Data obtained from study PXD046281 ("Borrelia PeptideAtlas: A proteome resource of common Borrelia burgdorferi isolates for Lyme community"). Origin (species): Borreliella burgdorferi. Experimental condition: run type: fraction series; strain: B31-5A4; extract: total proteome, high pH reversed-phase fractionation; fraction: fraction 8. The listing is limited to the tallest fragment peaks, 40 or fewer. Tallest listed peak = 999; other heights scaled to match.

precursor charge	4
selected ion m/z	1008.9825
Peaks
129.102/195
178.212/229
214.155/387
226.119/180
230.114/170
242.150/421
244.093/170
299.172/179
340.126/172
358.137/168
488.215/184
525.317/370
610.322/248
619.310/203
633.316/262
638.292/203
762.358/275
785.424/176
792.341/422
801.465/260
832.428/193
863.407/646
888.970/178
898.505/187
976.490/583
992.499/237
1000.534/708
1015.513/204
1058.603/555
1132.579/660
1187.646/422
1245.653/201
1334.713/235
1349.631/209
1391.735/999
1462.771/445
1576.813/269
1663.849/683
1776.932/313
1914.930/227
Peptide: no reliable match